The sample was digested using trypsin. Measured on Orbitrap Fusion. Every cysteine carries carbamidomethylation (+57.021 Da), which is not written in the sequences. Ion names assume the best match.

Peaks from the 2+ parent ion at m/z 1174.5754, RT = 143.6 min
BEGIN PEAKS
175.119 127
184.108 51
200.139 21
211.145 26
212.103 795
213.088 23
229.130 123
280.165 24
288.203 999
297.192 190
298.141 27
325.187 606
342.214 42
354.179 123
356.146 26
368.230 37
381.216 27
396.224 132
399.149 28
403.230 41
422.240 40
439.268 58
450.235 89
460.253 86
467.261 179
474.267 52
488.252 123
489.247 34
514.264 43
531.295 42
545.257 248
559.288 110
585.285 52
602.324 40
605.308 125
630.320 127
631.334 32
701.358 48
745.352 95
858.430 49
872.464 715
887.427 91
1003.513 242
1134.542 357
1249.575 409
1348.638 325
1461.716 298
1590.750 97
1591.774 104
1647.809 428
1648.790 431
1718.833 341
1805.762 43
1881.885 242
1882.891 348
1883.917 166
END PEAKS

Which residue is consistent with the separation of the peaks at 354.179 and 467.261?
The difference is 113.082, which corresponds to leucine or isoleucine (L/I), residue mass 113.084.

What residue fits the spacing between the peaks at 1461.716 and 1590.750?
The two peaks differ by 129.034; this matches glutamate (E), residue mass 129.043.

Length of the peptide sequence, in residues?
22 residues long.

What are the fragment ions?
175.119 = y1+ | 288.203 = y2+ | 403.230 = y3+ | 474.267 = y4+ | 605.308 = y5+ | 872.464 = y8+ | 1003.513 = y9+ | 1134.542 = y10+ | 1249.575 = y11+ | 1348.638 = y12+ | 1461.716 = y13+ | 1590.750 = y14+ | 1647.809 = y15+ | 1718.833 = y16+ | 1881.885 = y17+ | 354.179 = b4+ | 467.261 = b5+ | 630.320 = b6+ | 701.358 = b7+ | 887.427 = b9+ | 450.235 = b5-NH3+ | 439.268 = a5+ | 184.108 = int PN-CO | 212.103 = int PN | 325.187 = int PNI | 396.224 = int APNI | 488.252 = int PNIY | 559.288 = int PNIYA | 1882.891 = y17+ M+1

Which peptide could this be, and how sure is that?
AAPNIYAGELVDMMPGLMADLR, probability 99%